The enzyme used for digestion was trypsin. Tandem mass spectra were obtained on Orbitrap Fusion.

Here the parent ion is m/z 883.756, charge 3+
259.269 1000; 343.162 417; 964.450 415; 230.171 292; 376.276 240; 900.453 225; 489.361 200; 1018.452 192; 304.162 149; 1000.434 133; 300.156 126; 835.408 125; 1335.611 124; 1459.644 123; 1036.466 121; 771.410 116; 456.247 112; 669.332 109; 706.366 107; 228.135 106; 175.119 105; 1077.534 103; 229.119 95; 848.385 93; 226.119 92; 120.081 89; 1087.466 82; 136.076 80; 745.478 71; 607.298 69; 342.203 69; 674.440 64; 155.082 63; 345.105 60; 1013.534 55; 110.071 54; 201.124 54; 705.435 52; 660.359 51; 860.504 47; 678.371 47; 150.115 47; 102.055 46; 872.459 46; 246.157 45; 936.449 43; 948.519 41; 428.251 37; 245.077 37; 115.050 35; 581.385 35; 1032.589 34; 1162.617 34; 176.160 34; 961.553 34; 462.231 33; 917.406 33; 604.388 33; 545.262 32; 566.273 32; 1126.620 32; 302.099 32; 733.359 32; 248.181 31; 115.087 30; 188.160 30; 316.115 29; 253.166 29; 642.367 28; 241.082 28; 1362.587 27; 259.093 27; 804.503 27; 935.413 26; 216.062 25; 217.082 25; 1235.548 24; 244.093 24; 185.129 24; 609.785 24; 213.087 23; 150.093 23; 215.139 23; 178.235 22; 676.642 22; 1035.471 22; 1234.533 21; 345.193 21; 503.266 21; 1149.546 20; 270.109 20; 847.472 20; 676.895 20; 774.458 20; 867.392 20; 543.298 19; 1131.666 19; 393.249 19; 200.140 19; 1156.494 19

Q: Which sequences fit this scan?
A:
* [+229.1629]-EM[+15.9949]TVEELLPGAFSSEDLHDER: secure, 98%

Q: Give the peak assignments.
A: {"y1": 175.119, "y2": 304.162, "y5": 669.332, "y8": 1000.434, "y9": 1087.466, "y10": 1234.533, "y12": 1362.587, "y13": 1459.644, "b3": 607.298, "b4": 706.366, "b5": 835.408, "b6": 964.450, "b7": 1077.534, "b3-CH4SO": 543.298, "b4-CH4SO": 642.367, "b5-CH4SO": 771.410, "b6-CH4SO": 900.453, "b7-CH4SO": 1013.534, "b8-CH4SO": 1126.620, "a4": 678.371, "a6": 936.449, "internal-PGA": 226.119, "immonium E": 102.055, "immonium H": 110.071, "immonium F": 120.081, "intact tag": 230.171}

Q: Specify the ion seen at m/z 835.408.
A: The ion b5 gives the peak at m/z 835.408; it corresponds to the first 5 residues (EMTVE), charge 1+.

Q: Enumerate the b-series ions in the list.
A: b3, b4, b5, b6 and b7.

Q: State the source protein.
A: Cytidine deaminase (cdd, P19079), residues 114 to 134; the same sequence is also encoded elsewhere (other genes: 1).

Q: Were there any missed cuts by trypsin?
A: No.